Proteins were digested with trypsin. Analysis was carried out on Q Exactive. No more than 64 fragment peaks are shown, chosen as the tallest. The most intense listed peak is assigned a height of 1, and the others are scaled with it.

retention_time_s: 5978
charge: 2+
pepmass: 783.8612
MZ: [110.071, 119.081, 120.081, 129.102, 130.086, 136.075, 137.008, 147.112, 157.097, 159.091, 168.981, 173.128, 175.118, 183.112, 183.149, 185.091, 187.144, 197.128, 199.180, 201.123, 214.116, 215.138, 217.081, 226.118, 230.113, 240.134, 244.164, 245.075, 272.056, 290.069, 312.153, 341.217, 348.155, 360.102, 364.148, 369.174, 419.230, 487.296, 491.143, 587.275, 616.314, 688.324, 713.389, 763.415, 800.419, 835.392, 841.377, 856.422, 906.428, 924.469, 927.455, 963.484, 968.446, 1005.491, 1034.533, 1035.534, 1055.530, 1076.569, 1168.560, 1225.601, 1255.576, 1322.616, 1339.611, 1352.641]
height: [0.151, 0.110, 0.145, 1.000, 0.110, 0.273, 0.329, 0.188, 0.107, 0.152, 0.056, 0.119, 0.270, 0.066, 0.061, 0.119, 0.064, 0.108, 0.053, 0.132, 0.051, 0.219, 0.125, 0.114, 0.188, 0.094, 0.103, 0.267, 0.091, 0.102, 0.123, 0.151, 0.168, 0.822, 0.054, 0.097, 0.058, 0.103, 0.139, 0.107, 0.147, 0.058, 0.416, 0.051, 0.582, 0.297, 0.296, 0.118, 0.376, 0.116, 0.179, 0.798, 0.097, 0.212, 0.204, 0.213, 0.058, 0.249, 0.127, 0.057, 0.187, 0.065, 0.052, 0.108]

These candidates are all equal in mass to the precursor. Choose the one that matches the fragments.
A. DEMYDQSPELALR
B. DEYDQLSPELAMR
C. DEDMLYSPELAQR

Answer: C
Matched ions (b and y): 3 for A, 3 for B and 9 for C.

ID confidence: 0.99
Assigned peaks: {"136.075": "imm. Y", "175.118": "y1", "217.081": "a2", "245.075": "b2", "348.155": "internal YSP", "360.102": "b3", "487.296": "y4", "491.143": "b4", "713.389": "y6", "800.419": "y7", "963.484": "y8", "1076.569": "y9"}
Likely interfering peptide: ITPSYVAFTPEGER [z=2] - b2 215.138, y5 587.275, y6 688.324, y7 835.392, y8 906.428, y9 1005.491, y10 1168.560, y12 1352.641